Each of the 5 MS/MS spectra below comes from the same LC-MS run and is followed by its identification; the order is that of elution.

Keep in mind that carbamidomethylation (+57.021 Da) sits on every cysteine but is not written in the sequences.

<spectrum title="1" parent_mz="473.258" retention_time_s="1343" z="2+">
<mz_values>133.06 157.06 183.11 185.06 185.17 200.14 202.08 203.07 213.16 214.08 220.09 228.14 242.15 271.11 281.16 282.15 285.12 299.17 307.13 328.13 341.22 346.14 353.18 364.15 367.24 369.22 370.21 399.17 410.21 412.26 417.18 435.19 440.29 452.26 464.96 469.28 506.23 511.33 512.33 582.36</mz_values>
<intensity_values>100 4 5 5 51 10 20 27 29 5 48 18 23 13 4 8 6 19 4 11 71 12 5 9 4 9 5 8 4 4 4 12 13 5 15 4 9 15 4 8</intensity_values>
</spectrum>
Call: VIQVAAGSSN
Chance of being right: 99%
Elemental formula: C39H68N12O15 | Calculated monoisotopic mass: 944.4927 Da | Intensity explained: 81% | Precursor neutral mass: 944.501 Da
Annotated peaks:
133.06 → y(1)
341.22 → b(3)
185.17 → a(2)
220.09 → y(2)
213.16 → b(2)
203.07 → y(2)-NH3
242.15 → internal IQ
202.08 → y(2)-H2O
299.17 → internal QVA
228.14 → internal QV
511.33 → b(5)
440.29 → b(4)
435.19 → y(5)
346.14 → y(4)-H2O
200.14 → internal QV-CO
506.23 → y(6)
364.15 → y(4)
582.36 → b(6)
370.21 → internal QVAA
412.26 → internal IQVA
307.13 → y(3)
417.18 → y(5)-H2O

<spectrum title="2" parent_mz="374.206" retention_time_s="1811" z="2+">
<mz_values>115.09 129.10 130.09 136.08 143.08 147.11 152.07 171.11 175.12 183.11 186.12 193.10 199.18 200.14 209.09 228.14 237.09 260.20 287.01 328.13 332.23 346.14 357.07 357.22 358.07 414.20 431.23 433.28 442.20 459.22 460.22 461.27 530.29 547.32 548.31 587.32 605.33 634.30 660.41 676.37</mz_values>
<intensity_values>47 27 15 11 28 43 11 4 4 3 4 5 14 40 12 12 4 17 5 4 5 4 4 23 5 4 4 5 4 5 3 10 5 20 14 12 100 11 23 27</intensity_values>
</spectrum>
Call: AAGSSNLK
Chance of being right: 99%
Elemental formula: C30H54N10O12 | Calculated monoisotopic mass: 746.3923 Da | Intensity explained: 70% | Precursor neutral mass: 746.397 Da
Annotated peaks:
605.33 → y(6)
115.09 → a(2)
147.11 → y(1)
200.14 → internal NL-CO
143.08 → b(2)
129.10 → y(1)-H2O
676.37 → y(7)
357.22 → y(3)-NH3
260.20 → y(2)
130.09 → y(1)-NH3
548.31 → y(5)
228.14 → internal NL
587.32 → y(6)-H2O
461.27 → y(4)
346.14 → internal GSSN

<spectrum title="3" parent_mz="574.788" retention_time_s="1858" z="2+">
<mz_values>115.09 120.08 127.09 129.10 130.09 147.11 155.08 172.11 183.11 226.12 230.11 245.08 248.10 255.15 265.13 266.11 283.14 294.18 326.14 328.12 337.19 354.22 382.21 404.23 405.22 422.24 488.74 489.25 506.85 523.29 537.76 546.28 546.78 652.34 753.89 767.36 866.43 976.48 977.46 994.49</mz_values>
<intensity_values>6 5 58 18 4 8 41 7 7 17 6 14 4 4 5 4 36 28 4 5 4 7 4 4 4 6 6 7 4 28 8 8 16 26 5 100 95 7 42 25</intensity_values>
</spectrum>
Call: GPQVDETQFK
Chance of being right: 99%
Elemental formula: C50H77N13O18 | Calculated monoisotopic mass: 1147.5510 Da | Intensity explained: 91% | Precursor neutral mass: 1147.561 Da
Annotated peaks:
767.36 → y(6)
866.43 → y(7)
127.09 → a(2)
977.46 → y(8)-NH3
155.08 → b(2)
283.14 → b(3)
523.29 → y(4)
294.18 → y(2)
652.34 → y(5)
994.49 → y(8)
129.10 → y(1)-H2O
226.12 → internal PQ
245.08 → internal DE
546.28 → y(9) 2+
147.11 → y(1)
537.76 → y(9)-NH3 2+
354.22 → a(4)
976.48 → y(8)-H2O
489.25 → y(8)-H2O 2+ M+1
488.74 → y(8)-H2O 2+
230.11 → internal TQ
422.24 → y(3)
120.08 → F immonium
265.13 → b(3)-H2O
130.09 → y(1)-NH3
405.22 → y(3)-NH3
404.23 → y(3)-H2O
255.15 → a(3)
266.11 → b(3)-NH3
382.21 → b(4)

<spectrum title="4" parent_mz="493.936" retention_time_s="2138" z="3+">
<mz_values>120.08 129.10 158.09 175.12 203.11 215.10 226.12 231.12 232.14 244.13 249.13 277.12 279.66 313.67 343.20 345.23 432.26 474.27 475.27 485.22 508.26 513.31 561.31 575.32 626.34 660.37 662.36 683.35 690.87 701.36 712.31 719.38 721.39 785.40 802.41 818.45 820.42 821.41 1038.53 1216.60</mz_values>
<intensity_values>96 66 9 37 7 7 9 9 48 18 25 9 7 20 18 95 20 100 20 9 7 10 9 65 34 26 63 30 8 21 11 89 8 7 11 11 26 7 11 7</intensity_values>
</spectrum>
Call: VDKVAFTGSTEIGR
Chance of being right: 99%
Elemental formula: C64H106N18O22 | Calculated monoisotopic mass: 1478.7729 Da | Intensity explained: 74% | Precursor neutral mass: 1478.786 Da
Annotated peaks:
474.27 → y(4)
120.08 → F immonium
345.23 → y(3)
719.38 → y(7)
575.32 → y(5)
662.36 → y(6)
232.14 → y(2)
175.12 → y(1)
820.42 → y(8)
660.37 → b(6)
249.13 → internal FT
701.36 → y(7)-H2O
343.20 → b(3)
244.13 → internal DK
802.41 → y(8)-H2O
818.45 → b(8)
1038.53 → y(10)
513.31 → b(5)
158.09 → y(1)-NH3
231.12 → internal FT-H2O
690.87 → y(13) 2+
215.10 → b(2)

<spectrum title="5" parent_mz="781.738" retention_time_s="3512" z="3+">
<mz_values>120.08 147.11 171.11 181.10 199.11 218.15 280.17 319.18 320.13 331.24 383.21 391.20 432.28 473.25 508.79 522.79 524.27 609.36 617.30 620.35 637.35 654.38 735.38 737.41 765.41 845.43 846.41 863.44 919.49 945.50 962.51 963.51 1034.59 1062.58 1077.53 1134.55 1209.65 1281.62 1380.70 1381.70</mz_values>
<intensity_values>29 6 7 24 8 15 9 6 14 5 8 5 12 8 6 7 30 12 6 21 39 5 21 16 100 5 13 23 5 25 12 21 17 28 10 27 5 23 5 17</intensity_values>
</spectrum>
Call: RGYFIQPTVFGDVQDGMTIAK
Chance of being right: 99%
Elemental formula: C106H163N27O31S | Calculated monoisotopic mass: 2342.1729 Da | Intensity explained: 95% | Precursor neutral mass: 2342.192 Da
Annotated peaks:
765.41 → b(6)
637.35 → b(5)
524.27 → b(4)
120.08 → F immonium
1062.58 → b(9)
1134.55 → y(11)
945.50 → b(8)-H2O
181.10 → internal PT-H2O
1281.62 → y(12)
863.44 → y(8)
620.35 → y(6)
735.38 → y(7)
963.51 → b(8)
1381.70 → b(12)
1034.59 → a(9)
737.41 → a(6)
218.15 → y(2)
320.13 → internal FGD
846.41 → y(8)-NH3
962.51 → y(9)
432.28 → y(4)
609.36 → a(5)
1077.53 → y(10)
383.21 → b(6) 2+
199.11 → internal PT
473.25 → b(8)-H2O 2+
522.79 → b(9)-H2O 2+
171.11 → internal PT-CO
617.30 → internal PTVFGD
147.11 → y(1)
319.18 → b(5) 2+
331.24 → y(3)
1380.70 → y(13)
1209.65 → b(10)

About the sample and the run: Sample: Homo sapiens. Fragmentation = HCD.